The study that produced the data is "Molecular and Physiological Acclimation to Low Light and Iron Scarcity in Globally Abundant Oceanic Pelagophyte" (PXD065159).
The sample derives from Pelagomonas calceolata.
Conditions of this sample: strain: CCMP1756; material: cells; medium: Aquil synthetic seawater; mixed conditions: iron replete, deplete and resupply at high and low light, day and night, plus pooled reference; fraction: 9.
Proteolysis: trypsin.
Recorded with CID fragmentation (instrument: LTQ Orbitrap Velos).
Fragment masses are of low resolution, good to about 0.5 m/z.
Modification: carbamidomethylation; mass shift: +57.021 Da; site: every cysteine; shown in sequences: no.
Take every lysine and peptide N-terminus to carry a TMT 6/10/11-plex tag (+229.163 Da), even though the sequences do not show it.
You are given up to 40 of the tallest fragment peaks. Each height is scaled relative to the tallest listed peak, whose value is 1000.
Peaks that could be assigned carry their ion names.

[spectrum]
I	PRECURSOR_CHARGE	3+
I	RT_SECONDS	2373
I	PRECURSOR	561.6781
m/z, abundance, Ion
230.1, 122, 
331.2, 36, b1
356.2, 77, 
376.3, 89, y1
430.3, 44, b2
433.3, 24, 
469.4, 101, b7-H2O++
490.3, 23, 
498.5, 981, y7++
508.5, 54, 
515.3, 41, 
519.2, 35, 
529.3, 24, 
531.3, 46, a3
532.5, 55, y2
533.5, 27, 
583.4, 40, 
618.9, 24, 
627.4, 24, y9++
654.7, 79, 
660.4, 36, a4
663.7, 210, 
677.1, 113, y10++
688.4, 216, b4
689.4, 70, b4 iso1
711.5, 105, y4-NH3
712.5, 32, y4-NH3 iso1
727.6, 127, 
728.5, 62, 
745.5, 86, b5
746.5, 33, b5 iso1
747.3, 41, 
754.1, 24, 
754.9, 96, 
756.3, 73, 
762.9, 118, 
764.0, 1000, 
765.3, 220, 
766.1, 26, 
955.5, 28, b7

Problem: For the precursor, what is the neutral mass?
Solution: It comes to 1682.012 Da, via (m/z − 1.00728) × 3.

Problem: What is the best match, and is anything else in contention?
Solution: TVEEGPLPVRK
Estimated confidence: 99%
Not ruled out: none found

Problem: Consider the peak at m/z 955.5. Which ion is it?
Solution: You are looking at b7 at m/z 955.5, which corresponds to the first 7 residues (TVEEGPL), charge 1+.

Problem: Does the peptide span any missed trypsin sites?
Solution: 1 missed, following R10.

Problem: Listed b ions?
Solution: b1, b2, b4, b5 and b7.